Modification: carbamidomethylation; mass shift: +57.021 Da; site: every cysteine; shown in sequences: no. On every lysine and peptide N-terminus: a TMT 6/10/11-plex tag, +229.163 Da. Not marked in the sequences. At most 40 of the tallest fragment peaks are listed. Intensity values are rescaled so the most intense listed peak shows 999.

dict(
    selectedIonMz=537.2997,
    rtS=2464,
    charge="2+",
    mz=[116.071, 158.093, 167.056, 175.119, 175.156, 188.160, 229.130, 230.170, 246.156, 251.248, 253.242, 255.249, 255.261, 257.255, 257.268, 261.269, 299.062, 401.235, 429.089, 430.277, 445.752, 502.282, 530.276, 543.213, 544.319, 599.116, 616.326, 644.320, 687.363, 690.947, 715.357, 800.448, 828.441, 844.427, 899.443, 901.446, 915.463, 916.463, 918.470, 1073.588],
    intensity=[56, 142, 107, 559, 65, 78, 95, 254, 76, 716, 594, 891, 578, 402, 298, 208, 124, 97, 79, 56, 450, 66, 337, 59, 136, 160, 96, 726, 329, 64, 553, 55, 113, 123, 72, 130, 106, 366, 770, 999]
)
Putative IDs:
1) GGGENAIAR (very high, 99%)
Mods: only the fixed ones
Formula: C41[13C]4H77N14[15N]O15
Error: +1.9 ppm
Explained intensity: 42%
Bonds covered: 6 of 8
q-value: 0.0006
From protein: methylcrotonoyl-CoA carboxylase (A0A3Q2ED15)
Residues the ladder does not order: G1-G3
Labelled peaks:
y1-17	158.093
y1	175.119
y2-17	229.130
tag ion	230.170
y2	246.156
b3	401.235
y4	430.277
a4	502.282
b4	530.276
y5	544.319
a5	616.326
b5	644.320
a6	687.363
b6	715.357
a7	800.448
b7	828.441
prec	1073.588

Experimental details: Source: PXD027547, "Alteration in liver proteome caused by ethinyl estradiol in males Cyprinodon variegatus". Taxon: Cyprinodon variegatus. Sample conditions: run type: fraction series; material: liver; sex: male; TMT mix: 5 ethinyl estradiol 100 ng/L pools and 5 solvent control (DMSO) pools; time: 7 days exposure. Digestion: trypsin. Instrument = LTQ Orbitrap Elite.